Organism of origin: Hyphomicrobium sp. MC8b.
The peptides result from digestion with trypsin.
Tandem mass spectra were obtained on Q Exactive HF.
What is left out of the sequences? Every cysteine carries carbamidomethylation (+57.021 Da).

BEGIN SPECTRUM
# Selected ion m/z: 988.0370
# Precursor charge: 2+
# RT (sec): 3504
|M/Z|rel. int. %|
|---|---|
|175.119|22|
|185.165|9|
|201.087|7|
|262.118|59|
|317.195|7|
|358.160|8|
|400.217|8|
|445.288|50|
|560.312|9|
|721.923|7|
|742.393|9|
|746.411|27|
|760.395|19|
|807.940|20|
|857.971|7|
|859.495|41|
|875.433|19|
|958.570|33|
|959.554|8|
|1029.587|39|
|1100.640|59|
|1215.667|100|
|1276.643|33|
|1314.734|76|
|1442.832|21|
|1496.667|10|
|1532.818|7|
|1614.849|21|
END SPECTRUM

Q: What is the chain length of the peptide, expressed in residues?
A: Residue count: 19.

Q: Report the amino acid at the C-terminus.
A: It is arginine (R).

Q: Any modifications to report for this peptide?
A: Nope.

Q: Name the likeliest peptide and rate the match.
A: FNVGDKVDAAVISVDKAAR
Conf.: 99%

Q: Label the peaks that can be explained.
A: 175.119 = y1, 262.118 = b2, 317.195 = y3, 400.217 = internal VGDK, 445.288 = y4, 560.312 = y5, 721.923 = y14++, 742.393 = b7-H2O, 746.411 = y7, 760.395 = b7, 807.940 = y16++, 859.495 = y8, 875.433 = b8, 958.570 = y9, 1029.587 = y10, 1100.640 = y11, 1215.667 = y12, 1314.734 = y13, 1442.832 = y14, 1614.849 = y16

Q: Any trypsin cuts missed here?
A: Yes; the enzyme missed 2, after K6 and K16.

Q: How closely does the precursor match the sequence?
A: Taking 988.0340 as the calculated m/z, the error equals +3.0 ppm.

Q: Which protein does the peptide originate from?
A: 30S ribosomal protein S1 (SAMN04488557_0384, A0A1I7MV01, Hyphomicrobium facile), residues 507 to 525.